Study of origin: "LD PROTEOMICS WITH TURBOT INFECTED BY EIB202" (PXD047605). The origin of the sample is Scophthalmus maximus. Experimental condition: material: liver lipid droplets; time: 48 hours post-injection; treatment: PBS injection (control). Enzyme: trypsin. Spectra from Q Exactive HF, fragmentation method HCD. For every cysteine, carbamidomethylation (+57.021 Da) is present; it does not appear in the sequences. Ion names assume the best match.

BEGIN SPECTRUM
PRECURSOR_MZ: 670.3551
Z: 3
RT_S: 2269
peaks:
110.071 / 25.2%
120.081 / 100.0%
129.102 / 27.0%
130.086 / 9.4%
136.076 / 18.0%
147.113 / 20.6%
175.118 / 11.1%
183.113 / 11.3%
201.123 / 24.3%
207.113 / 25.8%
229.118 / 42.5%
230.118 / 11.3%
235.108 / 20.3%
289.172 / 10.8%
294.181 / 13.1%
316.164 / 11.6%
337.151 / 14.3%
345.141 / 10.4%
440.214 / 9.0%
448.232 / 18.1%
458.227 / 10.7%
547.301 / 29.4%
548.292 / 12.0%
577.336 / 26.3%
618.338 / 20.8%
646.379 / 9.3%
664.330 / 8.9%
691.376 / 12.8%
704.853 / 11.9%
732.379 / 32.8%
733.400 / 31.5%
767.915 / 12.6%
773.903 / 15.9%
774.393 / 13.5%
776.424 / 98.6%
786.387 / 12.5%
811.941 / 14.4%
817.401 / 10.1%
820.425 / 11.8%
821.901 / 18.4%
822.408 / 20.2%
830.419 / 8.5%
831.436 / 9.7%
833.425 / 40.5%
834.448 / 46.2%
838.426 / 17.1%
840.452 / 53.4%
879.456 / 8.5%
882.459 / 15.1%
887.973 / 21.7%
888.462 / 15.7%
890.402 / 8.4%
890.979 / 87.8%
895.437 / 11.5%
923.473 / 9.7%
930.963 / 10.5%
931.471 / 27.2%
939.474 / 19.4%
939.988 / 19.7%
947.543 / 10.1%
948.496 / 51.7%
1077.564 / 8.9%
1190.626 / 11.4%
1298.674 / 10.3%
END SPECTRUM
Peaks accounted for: [(175.118, "y1"), (201.123, "a2"), (229.118, "b2"), (345.141, "internal-DTGA"), (440.214, "b5-H2O"), (448.232, "y3"), (458.227, "b5"), (547.301, "y4"), (618.338, "y5"), (732.379, "y6"), (767.915, "y14-NH3(2+)"), (776.424, "y14(2+)"), (811.941, "y15(2+)"), (831.436, "y16-H2O(2+)"), (833.425, "y7"), (840.452, "y16(2+)"), (882.459, "y17-NH3(2+)"), (888.462, "b9-NH3"), (890.979, "y17(2+)"), (939.474, "y18-H2O(2+)"), (939.988, "y18-NH3(2+)"), (948.496, "y18(2+)"), (1077.564, "b11"), (1298.674, "y12")]
Leading candidate: LDTGAPRPPATVTNAVSWR
Posterior probability: 0.99
Mods: none
Monoisotopic mass: 2008.0490 Da
Share of listed intensity explained: 48%
Backbone bonds with an ion: 13 of 18
Protein: AP-1 complex subunit mu-1 (ap1m1, A0A8D3D991)
Protein's organism: Scophthalmus maximus
Neutral mass: 2008.043 Da
Order not fixed by the main ion series: P6-R7, P8-T11, S17-W18